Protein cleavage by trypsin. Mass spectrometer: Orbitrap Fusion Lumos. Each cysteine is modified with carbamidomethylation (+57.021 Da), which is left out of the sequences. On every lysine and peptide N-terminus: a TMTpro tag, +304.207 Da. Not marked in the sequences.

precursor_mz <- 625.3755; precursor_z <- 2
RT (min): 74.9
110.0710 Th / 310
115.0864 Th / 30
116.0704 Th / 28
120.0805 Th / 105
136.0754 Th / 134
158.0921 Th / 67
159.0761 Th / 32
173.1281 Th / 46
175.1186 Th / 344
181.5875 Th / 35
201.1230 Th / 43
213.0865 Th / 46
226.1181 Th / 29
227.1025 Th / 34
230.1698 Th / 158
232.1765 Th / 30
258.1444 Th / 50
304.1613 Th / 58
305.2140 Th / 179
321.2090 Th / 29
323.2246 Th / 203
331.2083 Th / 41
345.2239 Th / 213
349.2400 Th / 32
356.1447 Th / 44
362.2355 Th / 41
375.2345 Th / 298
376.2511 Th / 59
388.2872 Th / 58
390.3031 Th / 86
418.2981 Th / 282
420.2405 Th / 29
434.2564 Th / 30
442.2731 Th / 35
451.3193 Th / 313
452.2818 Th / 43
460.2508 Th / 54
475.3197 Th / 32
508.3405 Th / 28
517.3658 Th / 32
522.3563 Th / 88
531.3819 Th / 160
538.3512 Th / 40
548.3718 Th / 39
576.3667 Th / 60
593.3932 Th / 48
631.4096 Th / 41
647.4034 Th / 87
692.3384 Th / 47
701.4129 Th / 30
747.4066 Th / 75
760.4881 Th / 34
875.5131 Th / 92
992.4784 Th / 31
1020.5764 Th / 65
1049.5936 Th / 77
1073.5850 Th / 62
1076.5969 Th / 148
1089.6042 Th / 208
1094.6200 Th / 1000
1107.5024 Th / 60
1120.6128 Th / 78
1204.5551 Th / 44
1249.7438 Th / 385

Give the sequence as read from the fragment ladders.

The uncharged mass of the precursor at m/z 625.3755 (2+) is 1248.736 Da.

b series, N-terminal residue first, counted from a proton (1.007):
b1 362.2355: +361.2282 = G with the terminal +304.21
b2 475.3197: +113.0842 = L/I
b3 576.3667: +101.0470 = T
b4 647.4034: +71.0367 = A
b5 760.4881: +113.0847 = L/I
b6 875.5131: +115.0250 = D
(MH+ - H2O) less the final b ion: 356.22 = a gap, not read here

These steps get as far as GLTALD(356.22 Da), leaving the gaps open. Leu and Ile weigh the same, so both are written L.

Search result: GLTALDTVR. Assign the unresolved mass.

356.22: TVR, 356.217 by calculation
Total: 1248.736 Da calculated, 1248.736 Da from the precursor.

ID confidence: high
Peak labels:
ion	m/z
y1-NH3	158.0921
y1	175.1186
cleaved tag	305.2140
b1	362.2355
y3	375.2345
b2	475.3197
a3	548.3718
b3	576.3667
b4	647.4034
b5	760.4881
b6	875.5131
prec	1249.7438